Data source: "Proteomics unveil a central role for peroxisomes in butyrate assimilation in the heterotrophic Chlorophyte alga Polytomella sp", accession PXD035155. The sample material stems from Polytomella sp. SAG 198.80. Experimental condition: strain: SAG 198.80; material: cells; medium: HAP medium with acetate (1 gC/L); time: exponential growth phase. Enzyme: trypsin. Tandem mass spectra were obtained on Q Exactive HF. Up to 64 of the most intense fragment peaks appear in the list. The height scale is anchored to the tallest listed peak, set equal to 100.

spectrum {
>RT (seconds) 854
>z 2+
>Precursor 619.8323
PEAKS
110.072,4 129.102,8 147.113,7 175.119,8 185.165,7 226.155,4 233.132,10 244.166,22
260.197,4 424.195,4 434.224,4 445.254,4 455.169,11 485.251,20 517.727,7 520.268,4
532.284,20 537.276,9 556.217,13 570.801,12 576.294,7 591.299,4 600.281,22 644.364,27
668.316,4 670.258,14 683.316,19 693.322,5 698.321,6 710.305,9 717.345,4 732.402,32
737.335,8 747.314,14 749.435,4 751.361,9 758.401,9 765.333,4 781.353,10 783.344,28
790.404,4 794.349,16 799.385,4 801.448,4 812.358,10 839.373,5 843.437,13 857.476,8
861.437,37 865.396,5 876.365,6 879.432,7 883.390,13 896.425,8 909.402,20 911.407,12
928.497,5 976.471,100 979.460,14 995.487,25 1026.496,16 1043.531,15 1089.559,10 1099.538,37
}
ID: VIINTHAMDPK, probability 99%
Modifications: none
Mass error: +0.9 ppm
Explained intensity: 18%
Bond coverage: 6 of 10
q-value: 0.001
What each peak is: 110.072: immonium H; 129.102: y(1)-H2O; 147.113: y(1); 185.165: a(2); 226.155: y(2)-H2O; 244.166: y(2); 698.321: y(6); 732.402: b(7)-NH3; 749.435: b(7); 781.353: y(7)-H2O; 799.385: y(7); 995.487: b(9); 1026.496: y(9)